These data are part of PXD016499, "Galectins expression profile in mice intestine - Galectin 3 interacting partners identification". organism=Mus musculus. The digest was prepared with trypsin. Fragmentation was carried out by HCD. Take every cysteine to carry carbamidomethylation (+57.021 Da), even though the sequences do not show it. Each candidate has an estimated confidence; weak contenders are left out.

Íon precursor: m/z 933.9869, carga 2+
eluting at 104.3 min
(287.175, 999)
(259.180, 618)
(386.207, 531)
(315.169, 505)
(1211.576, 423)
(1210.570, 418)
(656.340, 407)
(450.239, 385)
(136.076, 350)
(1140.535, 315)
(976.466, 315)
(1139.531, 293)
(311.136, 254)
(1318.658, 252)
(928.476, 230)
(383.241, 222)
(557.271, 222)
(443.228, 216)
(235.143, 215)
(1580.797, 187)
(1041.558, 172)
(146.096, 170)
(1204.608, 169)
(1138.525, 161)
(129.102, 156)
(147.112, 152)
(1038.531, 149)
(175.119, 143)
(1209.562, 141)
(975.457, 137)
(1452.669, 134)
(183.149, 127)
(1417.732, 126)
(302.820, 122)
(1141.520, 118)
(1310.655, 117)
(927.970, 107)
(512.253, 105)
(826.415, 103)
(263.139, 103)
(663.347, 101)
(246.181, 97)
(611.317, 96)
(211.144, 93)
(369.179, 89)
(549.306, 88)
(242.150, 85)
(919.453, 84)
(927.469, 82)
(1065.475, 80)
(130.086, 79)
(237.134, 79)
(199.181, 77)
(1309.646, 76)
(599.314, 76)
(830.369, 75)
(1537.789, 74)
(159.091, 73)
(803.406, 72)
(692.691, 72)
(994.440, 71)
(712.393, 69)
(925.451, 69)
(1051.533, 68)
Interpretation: (+26)-IFYVNYLSELSEHVK
Posterior probability: 85%
Calculated mass: 1865.9564 Da; Intensity explained: 39%; From protein: Rho GTPase-activating protein 1 (Arhgap1, Q5FWK3); Protein positions: 186-200; Protein's organism: Mus musculus; Observed mass: 1865.959 Da; Residues whose order the peaks leave open: I1-F2, S8-E9, S11-E12
Fragment matches:
- 287.175: b2
- 259.180: a2
- 450.239: b3
- 136.076: Imm-Y
- 1318.658: y11
- 928.476: y8
- 383.241: y3
- 1580.797: y13
- 1041.558: y9
- 1204.608: y10
- 129.102: y1-18
- 147.112: y1
- 1417.732: y12
- 826.415: b6
- 663.347: b5
- 246.181: y2
- 549.306: b4
- 130.086: y1-17
- 599.314: y5
- 712.393: y6